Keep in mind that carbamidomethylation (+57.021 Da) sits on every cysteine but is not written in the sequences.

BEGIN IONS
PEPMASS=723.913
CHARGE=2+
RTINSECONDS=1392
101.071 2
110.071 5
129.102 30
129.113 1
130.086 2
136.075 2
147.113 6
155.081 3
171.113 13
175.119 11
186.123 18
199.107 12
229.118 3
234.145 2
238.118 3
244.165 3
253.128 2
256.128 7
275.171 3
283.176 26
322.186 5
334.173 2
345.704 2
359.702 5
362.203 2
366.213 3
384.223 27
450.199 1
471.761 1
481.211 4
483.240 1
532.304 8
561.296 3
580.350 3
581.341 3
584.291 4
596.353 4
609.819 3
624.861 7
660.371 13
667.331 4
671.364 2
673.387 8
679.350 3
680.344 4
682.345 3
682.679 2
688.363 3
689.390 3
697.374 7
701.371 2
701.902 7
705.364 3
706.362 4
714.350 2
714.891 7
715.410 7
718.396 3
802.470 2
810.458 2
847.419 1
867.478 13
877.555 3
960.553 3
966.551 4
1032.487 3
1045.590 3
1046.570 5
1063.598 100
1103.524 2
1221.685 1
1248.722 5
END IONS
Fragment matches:
m/z 110.071: imm(H)
m/z 129.113: imm(R)
m/z 155.081: internal PG
m/z 171.113: a2
m/z 175.119: y1
m/z 186.123: internal GK
m/z 199.107: b2
m/z 238.118: b3-H2O
m/z 256.128: b3
m/z 283.176: internal PGK
m/z 366.213: b4-H2O
m/z 384.223: b4
m/z 483.240: y4
m/z 532.304: y10 2+
m/z 580.350: b6
m/z 584.291: y5
m/z 596.353: y11 2+
m/z 624.861: y12 2+
m/z 673.387: y13 2+
m/z 680.344: y6-NH3
m/z 697.374: y6
m/z 810.458: y7
m/z 867.478: y8
m/z 966.551: y9
m/z 1045.590: y10-H2O
m/z 1046.570: y10-NH3
m/z 1063.598: y10
m/z 1248.722: y12
Shortlist:
1. TPGKPVGILTGNHR	secure
Formula: C63H107N21O18
Calculated mass: 1445.8103 Da
Explained intensity: 64%
Neutral mass: 1445.811 Da
Residues whose order the peaks leave open: G11-H13

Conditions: Sample: Nasonia vitripennis. Enzyme: trypsin. Spectra were acquired on Q Exactive HF.